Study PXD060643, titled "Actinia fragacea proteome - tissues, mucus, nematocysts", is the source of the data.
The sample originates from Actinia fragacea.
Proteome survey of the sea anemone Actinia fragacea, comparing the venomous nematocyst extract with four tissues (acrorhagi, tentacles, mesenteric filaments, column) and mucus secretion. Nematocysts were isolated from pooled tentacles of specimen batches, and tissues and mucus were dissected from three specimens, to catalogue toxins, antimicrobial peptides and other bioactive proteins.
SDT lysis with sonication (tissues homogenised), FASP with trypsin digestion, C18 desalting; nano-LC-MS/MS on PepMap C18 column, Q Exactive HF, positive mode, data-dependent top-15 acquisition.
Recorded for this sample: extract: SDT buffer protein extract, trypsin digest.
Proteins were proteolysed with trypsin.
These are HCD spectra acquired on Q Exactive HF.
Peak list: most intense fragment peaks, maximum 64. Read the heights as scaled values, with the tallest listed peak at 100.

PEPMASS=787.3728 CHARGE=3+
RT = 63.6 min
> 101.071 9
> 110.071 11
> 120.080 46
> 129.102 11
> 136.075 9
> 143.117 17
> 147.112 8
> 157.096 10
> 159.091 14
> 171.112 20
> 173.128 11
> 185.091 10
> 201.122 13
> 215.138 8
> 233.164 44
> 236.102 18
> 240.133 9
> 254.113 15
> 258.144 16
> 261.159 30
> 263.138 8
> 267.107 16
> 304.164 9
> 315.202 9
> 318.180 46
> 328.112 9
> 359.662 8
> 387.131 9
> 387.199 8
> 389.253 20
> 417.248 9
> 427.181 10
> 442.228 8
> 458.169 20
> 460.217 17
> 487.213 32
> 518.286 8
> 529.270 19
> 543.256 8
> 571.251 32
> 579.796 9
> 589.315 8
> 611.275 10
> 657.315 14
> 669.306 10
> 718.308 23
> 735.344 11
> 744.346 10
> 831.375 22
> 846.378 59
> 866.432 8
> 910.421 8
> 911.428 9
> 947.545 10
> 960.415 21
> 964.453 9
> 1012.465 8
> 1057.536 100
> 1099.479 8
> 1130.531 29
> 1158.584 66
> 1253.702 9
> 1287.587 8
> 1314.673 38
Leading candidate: C(cam)PEALFQPSSLGLESSGIHETT (prob. 0.99)
Matched intensity: 37%
Backbone bonds with an ion: 12 of 21
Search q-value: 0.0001
Precursor neutral mass: 2359.097 Da
Order not fixed by the main ion series: C1-E3, P8-L11, G17-I18, H19-T22
Interpreted peaks: 101.071 = immonium Q, 110.071 = immonium H, 120.080 = immonium F, 240.133 = int. SLG-H2O, 258.144 = int. SLG, 387.131 = b3, 442.228 = int. PSSLG, 458.169 = b4, 460.217 = int. FQPS, 487.213 = y4, 543.256 = a5, 571.251 = b5, 657.315 = y6, 718.308 = b6, 744.346 = y7, 831.375 = y8, 846.378 = b7, 960.415 = y9, 1012.465 = b9-H2O, 1099.479 = b10-H2O, 1130.531 = y11, 1287.587 = b12